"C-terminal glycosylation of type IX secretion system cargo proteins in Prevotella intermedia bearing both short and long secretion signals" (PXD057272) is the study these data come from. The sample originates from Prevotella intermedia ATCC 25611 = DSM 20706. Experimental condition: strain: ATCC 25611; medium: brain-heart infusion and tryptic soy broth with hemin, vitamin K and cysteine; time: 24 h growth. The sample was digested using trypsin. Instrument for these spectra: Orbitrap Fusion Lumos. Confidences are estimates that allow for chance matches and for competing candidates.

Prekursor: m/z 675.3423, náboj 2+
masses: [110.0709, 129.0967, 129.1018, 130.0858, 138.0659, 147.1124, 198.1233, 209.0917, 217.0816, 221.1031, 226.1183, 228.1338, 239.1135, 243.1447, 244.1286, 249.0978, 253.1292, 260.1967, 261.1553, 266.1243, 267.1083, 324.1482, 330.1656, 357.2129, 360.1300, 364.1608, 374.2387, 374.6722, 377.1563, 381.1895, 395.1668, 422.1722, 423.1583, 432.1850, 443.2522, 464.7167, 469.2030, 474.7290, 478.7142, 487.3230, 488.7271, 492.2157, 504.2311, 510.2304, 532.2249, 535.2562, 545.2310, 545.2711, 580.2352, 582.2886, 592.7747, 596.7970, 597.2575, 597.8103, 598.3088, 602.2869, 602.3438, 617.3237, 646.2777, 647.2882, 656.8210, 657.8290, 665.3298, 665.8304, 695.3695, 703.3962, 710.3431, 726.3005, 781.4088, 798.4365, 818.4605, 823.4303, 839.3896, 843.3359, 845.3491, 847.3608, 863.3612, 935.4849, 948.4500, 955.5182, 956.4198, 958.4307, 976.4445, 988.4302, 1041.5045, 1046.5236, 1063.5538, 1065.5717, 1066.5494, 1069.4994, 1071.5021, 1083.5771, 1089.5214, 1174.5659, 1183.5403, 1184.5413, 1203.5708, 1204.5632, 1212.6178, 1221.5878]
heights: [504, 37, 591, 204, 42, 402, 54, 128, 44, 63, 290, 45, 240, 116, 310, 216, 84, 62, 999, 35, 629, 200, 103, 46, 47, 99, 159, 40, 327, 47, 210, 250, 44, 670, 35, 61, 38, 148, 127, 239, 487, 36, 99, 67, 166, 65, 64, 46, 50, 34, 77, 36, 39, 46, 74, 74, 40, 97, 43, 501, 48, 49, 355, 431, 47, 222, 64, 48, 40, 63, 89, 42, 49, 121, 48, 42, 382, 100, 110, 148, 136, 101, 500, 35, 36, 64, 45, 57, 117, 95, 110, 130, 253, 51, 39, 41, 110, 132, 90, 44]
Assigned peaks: none
Interpretation: no peptide assigned
Precursor neutral mass: 1348.670 Da